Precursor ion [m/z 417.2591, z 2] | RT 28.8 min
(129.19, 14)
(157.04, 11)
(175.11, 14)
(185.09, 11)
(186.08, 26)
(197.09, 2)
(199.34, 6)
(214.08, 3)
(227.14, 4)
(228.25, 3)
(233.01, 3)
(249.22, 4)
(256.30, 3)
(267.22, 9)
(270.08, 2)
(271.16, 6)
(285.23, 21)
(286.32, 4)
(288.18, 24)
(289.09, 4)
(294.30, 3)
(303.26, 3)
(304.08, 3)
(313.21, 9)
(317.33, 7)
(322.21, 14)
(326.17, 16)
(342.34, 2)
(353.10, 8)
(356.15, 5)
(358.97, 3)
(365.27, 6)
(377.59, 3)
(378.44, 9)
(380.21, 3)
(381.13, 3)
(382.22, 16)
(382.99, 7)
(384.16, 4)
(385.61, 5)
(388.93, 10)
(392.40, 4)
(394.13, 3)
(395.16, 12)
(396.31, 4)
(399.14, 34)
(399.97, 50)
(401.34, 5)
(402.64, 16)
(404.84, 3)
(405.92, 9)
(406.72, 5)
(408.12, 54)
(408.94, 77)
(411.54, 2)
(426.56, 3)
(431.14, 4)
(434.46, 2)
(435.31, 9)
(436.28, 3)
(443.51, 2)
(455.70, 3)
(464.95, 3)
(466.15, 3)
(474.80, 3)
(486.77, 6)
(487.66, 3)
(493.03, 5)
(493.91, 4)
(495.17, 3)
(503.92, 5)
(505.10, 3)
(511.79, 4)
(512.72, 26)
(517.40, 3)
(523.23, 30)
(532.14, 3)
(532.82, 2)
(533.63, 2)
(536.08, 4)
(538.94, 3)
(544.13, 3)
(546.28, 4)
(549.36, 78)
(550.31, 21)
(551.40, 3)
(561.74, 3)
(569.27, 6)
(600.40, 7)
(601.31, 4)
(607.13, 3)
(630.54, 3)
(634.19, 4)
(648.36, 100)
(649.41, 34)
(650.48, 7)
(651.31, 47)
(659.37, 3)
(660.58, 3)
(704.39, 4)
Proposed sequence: GKVNLFR (0.99)
Modifications: none; Chemical formula: C38H64N12O9; Error: +14.1 ppm; Share of listed intensity explained: 43%; Backbone bonds with an ion: 6 of 6; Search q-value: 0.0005; Measured neutral mass: 832.504 Da; Stretches of unproven order: none
Identified fragments: 175.11 -> y1 +R, 322.21 -> y2 +F, 435.31 -> y3 +L, 549.36 -> y4 +N, 648.36 -> y5 +V, 388.93 -> y6(2+) +K, 186.08 -> b2 +GK, 285.23 -> b3 +V, 399.14 -> b4 +N, 659.37 -> b6 +LF, 157.04 -> y1-18, 267.22 -> b3-18, 382.22 -> b4-17, 408.12 -> p-18(2+), 436.28 -> y3 13C, 550.31 -> y4 13C, 649.41 -> y5 13C

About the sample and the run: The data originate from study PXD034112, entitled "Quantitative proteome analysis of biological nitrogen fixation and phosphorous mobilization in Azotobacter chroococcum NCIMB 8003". Sample conditions: organism: Azotobacter chroococcum; strain: NCIMB 8003; material: cells. The digesting enzyme was trypsin. Fragmentation by CID; spectra measured on Orbitrap Fusion. Fragment tolerance: 0.5 m/z.